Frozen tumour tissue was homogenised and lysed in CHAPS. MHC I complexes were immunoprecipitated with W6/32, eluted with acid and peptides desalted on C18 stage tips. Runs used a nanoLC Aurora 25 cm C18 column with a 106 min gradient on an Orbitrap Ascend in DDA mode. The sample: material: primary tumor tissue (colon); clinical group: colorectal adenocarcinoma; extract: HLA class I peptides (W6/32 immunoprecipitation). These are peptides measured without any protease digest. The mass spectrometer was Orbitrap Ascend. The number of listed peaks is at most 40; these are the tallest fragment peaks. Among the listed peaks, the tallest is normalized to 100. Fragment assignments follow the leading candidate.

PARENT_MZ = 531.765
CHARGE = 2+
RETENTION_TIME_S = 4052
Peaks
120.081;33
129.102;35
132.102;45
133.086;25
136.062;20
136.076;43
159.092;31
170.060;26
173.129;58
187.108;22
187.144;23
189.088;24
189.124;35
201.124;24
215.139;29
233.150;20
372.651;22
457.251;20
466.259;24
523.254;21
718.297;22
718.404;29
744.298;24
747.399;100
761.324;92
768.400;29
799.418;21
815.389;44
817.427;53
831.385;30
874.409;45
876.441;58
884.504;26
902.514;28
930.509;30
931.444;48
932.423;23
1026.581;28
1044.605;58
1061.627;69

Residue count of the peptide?
Residue count: 9.

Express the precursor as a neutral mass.
1061.515 Da, obtained as 2 × (m/z − 1.00728).

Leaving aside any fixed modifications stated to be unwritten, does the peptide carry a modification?
No modification to report.

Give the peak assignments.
{"y1": 132.102, "y2": 189.124, "y7": 747.399, "y8": 876.441, "b6": 761.324, "b7": 874.409, "b6-NH3": 744.298, "b6-NH3 2+": 372.651, "prec-NH3 2+": 523.254, "Imm-W": 159.092}

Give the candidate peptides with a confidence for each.
WESRSDIGL (99%)

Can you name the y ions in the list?
y1, y2, y7 and y8.

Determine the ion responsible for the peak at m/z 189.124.
The peak at m/z 189.124 is assigned to y2, which represents the last 2 residues (GL), charge 1+.

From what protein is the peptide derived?
ER degradation-enhancing alpha-mannosidase-like protein 2 (EDEM2, Q9BV94), residues 226 to 234.

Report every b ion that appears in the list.
b6 and b7.